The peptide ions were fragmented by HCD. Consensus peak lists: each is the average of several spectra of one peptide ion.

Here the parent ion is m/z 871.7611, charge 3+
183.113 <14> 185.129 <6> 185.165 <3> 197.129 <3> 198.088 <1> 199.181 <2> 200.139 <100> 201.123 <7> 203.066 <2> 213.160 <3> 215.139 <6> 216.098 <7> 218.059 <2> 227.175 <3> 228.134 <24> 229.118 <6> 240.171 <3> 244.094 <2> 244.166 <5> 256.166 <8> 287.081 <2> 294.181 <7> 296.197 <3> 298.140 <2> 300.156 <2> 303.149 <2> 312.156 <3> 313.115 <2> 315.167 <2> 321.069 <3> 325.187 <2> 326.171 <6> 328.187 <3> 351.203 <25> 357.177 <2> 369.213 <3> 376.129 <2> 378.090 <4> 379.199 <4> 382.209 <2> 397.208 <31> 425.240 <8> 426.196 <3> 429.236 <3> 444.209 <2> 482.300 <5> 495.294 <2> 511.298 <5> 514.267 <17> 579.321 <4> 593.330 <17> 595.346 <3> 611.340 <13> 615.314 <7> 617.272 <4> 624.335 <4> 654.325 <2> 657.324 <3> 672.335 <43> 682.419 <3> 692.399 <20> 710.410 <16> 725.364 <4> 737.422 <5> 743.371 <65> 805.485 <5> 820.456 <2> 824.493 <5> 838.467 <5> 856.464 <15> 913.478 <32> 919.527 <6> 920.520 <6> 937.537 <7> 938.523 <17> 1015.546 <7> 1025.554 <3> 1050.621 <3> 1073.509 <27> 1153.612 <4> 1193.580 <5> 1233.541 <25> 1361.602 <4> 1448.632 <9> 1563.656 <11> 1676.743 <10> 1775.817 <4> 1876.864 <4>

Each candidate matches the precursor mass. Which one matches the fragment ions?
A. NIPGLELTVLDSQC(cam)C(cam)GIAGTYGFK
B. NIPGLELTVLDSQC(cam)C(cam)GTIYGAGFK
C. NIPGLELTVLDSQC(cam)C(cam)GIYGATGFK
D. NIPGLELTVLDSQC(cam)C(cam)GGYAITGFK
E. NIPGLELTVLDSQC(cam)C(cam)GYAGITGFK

Answer: A
How many b and y ions does each candidate match? 27 for A, 23 for B, 24 for C, 23 for D and 23 for E.

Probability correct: 99%
Annotated peaks:
| m/z | ion |
|---|---|
| 183.113 | int. TV-H2O |
| 185.129 | int. IA |
| 185.165 | int. VL-CO |
| 197.129 | int. LT-H2O |
| 198.088 | int. SQ-H2O |
| 200.139 | a2 |
| 201.123 | int. TV |
| 203.066 | int. DS |
| 213.160 | int. VL |
| 215.139 | int. LT |
| 216.098 | int. SQ |
| 218.059 | int. C(cam)G |
| 228.134 | b2 |
| 229.118 | int. LD |
| 294.181 | y2 |
| 300.156 | int. GLE |
| 321.069 | int. C(cam)C(cam) |
| 325.187 | b3 |
| 328.187 | int. VLD |
| 351.203 | y3 |
| 376.129 | int. SQC(cam) |
| 378.090 | int. C(cam)C(cam)G |
| 382.209 | b4 |
| 397.208 | int. PGLE |
| 429.236 | int. TVLD |
| 444.209 | int. LDSQ |
| 495.294 | b5 |
| 514.267 | y4 |
| 611.340 | int. PGLELT |
| 615.314 | y5 |
| 617.272 | y11^2 |
| 624.335 | b6 |
| 654.325 | y6-H2O |
| 672.335 | y6 |
| 725.364 | y7-H2O |
| 737.422 | b7 |
| 743.371 | y7 |
| 820.456 | b8-H2O |
| 838.467 | b8 |
| 856.464 | y8 |
| 913.478 | y9 |
| 919.527 | b9-H2O |
| 920.520 | b9-H2O 13C |
| 937.537 | b9 |
| 1050.621 | b10 |
| 1073.509 | y10 |
| 1193.580 | y22^2 |
| 1233.541 | y11 |
| 1361.602 | y12 |
| 1448.632 | y13 |
| 1563.656 | y14 |
| 1676.743 | y15 |
| 1775.817 | y16 |
| 1876.864 | y17 |